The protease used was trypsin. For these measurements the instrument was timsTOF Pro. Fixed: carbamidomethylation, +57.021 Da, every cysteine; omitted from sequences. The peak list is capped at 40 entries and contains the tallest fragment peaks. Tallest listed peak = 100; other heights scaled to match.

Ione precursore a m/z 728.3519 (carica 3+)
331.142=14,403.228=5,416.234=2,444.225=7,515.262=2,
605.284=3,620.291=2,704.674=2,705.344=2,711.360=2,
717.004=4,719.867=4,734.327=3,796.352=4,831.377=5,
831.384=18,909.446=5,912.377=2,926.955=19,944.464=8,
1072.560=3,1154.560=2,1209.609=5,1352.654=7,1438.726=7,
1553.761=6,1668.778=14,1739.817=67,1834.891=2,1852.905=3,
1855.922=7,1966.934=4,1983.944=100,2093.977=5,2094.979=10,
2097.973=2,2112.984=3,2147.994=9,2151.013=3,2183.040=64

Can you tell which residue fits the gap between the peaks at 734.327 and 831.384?
A difference of 97.057 is observed; it matches proline (P), residue mass 97.053.

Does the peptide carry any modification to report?
The answer is no.

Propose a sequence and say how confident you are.
AQMIADDQTHKLPESDVER (high)

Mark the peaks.
y17: 1983.944
y15: 1739.817
p: 2183.040
y16(2+): 926.955
y7: 831.384
b3: 331.142
y14: 1668.778
y18-NH3: 2094.979
y8: 944.464
y12: 1438.726
b12: 1352.654
b4: 444.225
y13: 1553.761
y18-H2O: 2093.977
y10: 1209.609
y3: 403.228
y17-NH3: 1966.934
y12(2+): 719.867
y6: 734.327
y9: 1072.560
y16: 1852.905
y5: 605.284
a4: 416.234
y16-H2O: 1834.891
b11(2+): 620.291
b5: 515.262
y18(3+): 704.674
y12-NH3(2+): 711.360